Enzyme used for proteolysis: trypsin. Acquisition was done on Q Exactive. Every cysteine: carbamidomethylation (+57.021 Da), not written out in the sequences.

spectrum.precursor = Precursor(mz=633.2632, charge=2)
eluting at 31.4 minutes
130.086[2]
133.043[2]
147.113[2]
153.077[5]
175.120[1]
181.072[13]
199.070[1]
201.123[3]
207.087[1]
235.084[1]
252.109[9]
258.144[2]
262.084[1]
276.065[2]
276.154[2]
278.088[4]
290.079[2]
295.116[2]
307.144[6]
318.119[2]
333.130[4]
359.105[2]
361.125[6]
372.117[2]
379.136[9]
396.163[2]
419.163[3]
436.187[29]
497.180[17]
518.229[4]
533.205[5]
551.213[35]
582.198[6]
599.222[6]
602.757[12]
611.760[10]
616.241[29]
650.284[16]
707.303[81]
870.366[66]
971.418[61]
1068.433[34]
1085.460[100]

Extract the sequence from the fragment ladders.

The 2+ precursor ion, m/z 633.2632, has neutral mass 1264.512 Da.

The y ladder begins at 19.018 (water plus a proton) and is read from the C-terminus:
y1 147.113: +128.095 = K
y2 276.154: +129.041 = E
y3 436.187: +160.033 = C(+57.02)
y4 551.213: +115.026 = D
y5 650.284: +99.071 = V
y6 707.303: +57.019 = G
y7 870.366: +163.063 = Y
y8 971.418: +101.052 = T
y9 1085.460: +114.042 = N
Gap from the last y ion to MH+: 180.06 = H with the terminal +43.01

In the b series, reading runs from the N-terminus and begins at a proton (1.007):
b1 181.072: +180.065 = H with the terminal +43.01
b2 295.116: +114.044 = N
b3 396.163: +101.047 = T
b5 616.241: +220.078 = possibly G + Y (order not shown)

The matched sequence, [Carbamyl]-HNTYGVDCEK, has a theoretical mass of 1264.514 Da.

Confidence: 90%
Annotation: y1-NH3 (130.086), imm C(cam) (133.043), y1 (147.113), a1 (153.077), b1 (181.072), y2-H2O (258.144), internal-CE-CO (262.084), internal-DC (276.065), y2 (276.154), b2-NH3 (278.088), internal-CE (290.079), b2 (295.116), b3-NH3 (379.136), b3 (396.163), y3-NH3 (419.163), y3 (436.187), y4-H2O (533.205), y4 (551.213), b5-NH3 (599.222), b5 (616.241), y5 (650.284), y6 (707.303), y7 (870.366), y8 (971.418), y9-NH3 (1068.433), y9 (1085.460)